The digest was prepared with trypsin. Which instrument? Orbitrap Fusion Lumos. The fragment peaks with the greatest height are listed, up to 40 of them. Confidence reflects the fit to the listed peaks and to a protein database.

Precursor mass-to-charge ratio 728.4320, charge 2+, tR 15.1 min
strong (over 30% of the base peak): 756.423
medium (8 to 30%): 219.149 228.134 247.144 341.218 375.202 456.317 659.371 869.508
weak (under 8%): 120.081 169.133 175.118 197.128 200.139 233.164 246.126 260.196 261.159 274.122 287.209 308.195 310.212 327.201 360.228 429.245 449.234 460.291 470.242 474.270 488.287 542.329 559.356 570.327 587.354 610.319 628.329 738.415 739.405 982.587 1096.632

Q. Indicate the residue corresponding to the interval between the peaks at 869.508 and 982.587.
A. Here the gap is 113.079, a match for leucine or isoleucine (L/I) with its residue mass of 113.084.

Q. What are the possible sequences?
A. VFLNILPPLTNSK - firm, 99%

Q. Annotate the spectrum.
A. 120.081 -> imm(F), 200.139 -> LN-CO internal, 219.149 -> a2+, 228.134 -> LN internal, 233.164 -> FL-CO internal, 247.144 -> b2+, 261.159 -> FL internal, 308.195 -> LPP internal, 341.218 -> LNI internal, 360.228 -> b3+, 375.202 -> FLN internal, 449.234 -> y4+, 474.270 -> b4+, 488.287 -> FLNI internal, 559.356 -> a5+, 570.327 -> b5-NH3+, 587.354 -> b5+, 610.319 -> PPLTNS internal, 659.371 -> y6+, 738.415 -> y7-H2O+, 756.423 -> y7+, 869.508 -> y8+, 982.587 -> y9+, 1096.632 -> y10+